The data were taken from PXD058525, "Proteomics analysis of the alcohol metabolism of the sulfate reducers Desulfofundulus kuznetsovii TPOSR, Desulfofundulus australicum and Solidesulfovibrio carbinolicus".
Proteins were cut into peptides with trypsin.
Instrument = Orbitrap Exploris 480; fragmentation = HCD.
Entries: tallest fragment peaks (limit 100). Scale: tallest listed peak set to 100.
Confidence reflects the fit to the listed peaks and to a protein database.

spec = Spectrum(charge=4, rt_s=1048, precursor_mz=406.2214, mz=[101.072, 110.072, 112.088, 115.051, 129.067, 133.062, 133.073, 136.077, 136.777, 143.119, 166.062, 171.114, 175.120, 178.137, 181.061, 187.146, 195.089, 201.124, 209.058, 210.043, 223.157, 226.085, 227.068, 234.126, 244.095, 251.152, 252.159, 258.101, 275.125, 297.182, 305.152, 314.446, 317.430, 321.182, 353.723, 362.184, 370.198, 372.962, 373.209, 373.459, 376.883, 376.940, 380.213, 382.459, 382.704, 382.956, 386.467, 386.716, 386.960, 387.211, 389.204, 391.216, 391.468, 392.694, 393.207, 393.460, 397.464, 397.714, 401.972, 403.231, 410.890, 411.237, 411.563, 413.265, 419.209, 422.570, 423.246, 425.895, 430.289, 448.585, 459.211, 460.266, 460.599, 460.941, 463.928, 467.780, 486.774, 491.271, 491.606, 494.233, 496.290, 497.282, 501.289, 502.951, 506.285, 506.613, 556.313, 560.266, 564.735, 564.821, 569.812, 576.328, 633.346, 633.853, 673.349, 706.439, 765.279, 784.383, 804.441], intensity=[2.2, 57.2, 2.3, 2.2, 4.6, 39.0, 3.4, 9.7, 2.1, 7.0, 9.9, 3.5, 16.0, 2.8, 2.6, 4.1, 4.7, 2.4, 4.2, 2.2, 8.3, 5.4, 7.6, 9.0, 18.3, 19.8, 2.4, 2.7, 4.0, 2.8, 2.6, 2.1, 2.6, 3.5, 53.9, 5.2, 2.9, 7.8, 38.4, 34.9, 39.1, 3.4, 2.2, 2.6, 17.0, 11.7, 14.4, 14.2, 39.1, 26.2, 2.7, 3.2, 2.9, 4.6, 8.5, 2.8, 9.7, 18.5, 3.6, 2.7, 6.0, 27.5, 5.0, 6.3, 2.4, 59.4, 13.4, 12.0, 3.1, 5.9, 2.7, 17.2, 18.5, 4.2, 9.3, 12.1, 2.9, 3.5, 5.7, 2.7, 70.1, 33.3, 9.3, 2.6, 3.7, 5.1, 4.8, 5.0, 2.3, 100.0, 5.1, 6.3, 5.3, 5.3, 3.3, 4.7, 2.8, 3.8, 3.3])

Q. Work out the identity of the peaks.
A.
175.120,y1
430.289,y3
297.182,y4(2+)
706.439,y5
353.723,y5(2+)
411.237,y6(2+)
467.780,y7(2+)
496.290,y8(2+)
564.821,y9(2+)
376.883,y9(3+)
633.346,y10(2+)
422.570,y10(3+)
460.266,y11(3+)
502.951,y12(3+)
244.095,b2
494.233,b4
413.265,y3-NH3
576.328,y4-NH3
804.441,y6-NH3
556.313,y9-NH3(2+)
226.085,b2-H2O
227.068,b2-NH3
784.383,b7-NH3
392.694,b7-NH3(2+)
143.119,int(GL-CO)
171.114,int(GL)
195.089,int(HG)
223.157,int(LH-CO)
251.152,int(LH)
275.125,int(HH)
101.072,imm. Q
110.072,imm. H
112.088,imm. R-NH3
136.077,imm. Y
460.599,y11(3+) iso1
633.853,y10(2+) iso1

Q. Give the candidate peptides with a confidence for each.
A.
#1 DQLHHGLDLYVRR (confident)

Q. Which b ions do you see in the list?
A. b2 and b4.

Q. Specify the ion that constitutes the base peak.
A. Ion: y9(2+). m/z: 564.821. Corresponds to the last 9 residues (HGLDLYVRR), charge 2+.